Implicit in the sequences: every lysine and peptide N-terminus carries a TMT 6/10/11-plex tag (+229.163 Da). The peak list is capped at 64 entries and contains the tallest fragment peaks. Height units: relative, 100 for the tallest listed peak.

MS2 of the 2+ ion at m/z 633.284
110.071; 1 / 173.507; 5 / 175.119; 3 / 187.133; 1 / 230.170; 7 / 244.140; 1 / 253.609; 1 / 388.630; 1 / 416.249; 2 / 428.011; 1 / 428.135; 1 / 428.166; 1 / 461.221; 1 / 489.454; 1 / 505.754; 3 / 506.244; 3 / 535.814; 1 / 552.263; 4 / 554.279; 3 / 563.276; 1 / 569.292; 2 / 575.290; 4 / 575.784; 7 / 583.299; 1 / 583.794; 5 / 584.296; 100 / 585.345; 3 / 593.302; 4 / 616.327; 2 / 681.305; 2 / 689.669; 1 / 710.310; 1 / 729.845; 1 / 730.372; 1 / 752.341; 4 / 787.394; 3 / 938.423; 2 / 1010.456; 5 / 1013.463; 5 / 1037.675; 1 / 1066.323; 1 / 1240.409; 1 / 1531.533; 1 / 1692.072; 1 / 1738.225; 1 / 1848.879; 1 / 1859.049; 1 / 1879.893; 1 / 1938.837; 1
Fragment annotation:
- y1 +R, 175.119
- b1 +W, 416.249
- b3 +AE, 616.327
- b5 +GG, 730.372
- b6 +G, 787.394
- y2-H3PO4, 244.140
- y6-H3PO4, 552.263
- y7-H3PO4, 681.305
- y8-H3PO4, 752.341
- p-H3PO4++, 584.296
- Imm-H, 110.071
- cleaved tag, 230.170
Peptide call: WAEGGGHS[Phospho]R (high, 99%)
Elemental formula: C48[13C]4H78N16[15N]O18P
Calculated mass: 1264.5553 Da
Share of listed intensity explained: 63%
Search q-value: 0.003
Protein's organism: Homo sapiens

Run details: Species of origin: Homo sapiens. Experimental condition: material: pituitary tumour tissue; clinical group: non-functioning pituitary tumour; extract: TiO2 phosphopeptide enrichment; tmt channels: non-invasive/non-recurrent (126), invasive (127, 129), recurrent (130); fraction: bRPLC fraction 11. The peptides come from proteins digested with trypsin. Fragmentation: HCD; instrument: LTQ Orbitrap.